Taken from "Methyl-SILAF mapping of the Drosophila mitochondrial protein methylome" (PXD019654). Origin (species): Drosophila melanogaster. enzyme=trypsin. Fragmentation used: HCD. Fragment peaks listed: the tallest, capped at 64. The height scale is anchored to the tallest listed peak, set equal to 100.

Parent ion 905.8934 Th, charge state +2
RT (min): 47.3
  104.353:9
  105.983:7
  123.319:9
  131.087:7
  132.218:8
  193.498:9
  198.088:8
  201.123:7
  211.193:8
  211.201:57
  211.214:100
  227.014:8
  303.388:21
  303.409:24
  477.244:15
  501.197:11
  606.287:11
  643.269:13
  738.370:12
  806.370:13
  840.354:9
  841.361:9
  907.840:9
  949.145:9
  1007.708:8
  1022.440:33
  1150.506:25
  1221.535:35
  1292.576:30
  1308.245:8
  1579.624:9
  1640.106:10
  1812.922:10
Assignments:
477.244: y4
606.287: y5 +E
806.370: y7 +AE
1022.440: y9 +DT
1150.506: y10 +Q
1221.535: y11 +A
1292.576: y12 +A
501.197: b5-18
643.269: b7-18
Putative peptide: SSNTEAAQDTAEESQSR 90%
Modifications: none; Formula: C68H111N23O35; Precursor error: +6.0 ppm; Intensity explained: 33%; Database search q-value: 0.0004; Protein: Mitochondrial import inner membrane translocase subunit Tim16 (blp, Q9VF08); Position in protein: 120-136; Order not fixed by the main ion series: S1-E5, D9-T10, A11-E12, S14-R17